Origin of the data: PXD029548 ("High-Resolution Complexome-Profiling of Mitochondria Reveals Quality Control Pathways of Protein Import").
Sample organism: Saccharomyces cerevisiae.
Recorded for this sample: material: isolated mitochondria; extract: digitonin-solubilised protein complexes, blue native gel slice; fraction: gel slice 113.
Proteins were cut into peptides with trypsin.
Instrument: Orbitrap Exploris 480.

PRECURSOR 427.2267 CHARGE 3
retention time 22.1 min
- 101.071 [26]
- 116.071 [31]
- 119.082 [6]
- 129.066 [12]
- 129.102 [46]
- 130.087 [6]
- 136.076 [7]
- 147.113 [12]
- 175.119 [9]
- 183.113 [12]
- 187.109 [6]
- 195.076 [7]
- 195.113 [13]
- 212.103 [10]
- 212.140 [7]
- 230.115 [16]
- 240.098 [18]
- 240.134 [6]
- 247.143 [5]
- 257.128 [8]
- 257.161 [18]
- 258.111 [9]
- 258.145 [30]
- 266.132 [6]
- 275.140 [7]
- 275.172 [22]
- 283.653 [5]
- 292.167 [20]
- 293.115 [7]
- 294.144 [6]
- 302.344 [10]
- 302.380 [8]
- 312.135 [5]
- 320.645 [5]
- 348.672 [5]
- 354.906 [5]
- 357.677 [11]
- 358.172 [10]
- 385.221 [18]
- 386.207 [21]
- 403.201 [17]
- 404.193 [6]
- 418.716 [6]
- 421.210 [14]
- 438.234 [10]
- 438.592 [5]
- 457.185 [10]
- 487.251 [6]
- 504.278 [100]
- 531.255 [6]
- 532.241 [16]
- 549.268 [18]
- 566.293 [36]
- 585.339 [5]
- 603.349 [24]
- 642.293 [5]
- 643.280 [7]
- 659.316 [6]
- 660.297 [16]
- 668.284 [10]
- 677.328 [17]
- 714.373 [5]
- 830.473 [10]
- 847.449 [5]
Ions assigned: y1 at 147.11; y2 at 275.17; y4 at 504.28; y5 at 603.35; b2 at 292.17; b3 at 421.21; b4 at 549.27; b4^2+ at 275.14; b5 at 677.33; y1-H2O at 129.10; y1-NH3 at 130.09; y2-H2O at 257.16; y2-NH3 at 258.15; y3-H2O at 385.22; y3-NH3 at 386.21; y4-NH3 at 487.25; y5-H2O at 585.34; b3-H2O at 403.20; b4-H2O at 531.26; b4-NH3 at 532.24; b4-H2O^2+ at 266.13; b5-H2O at 659.32; b5-NH3 at 660.30; internal-TQ-H2O at 212.10; internal-TQ at 230.12; internal-EQ-H2O at 240.10; internal-QQ at 257.13; internal-EQ at 258.11; internal-YE at 293.12; internal-TQQ at 358.17; Imm-Q at 101.07; Imm-Y at 136.08
Best match: KYEQQVTQQK
P(correct): 0.99
Next best: nothing close
Modifications: none
Precursor mass error: +1.1 ppm
Explained intensity: 66%
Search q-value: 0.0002
Source protein: Cytochrome c oxidase assembly protein COX14 (COX14, P39103)
Position in protein: 43-52
Organism: Saccharomyces cerevisiae
Measured neutral mass: 1278.658 Da
Order not fixed by the main ion series: K1-Y2, T7-Q8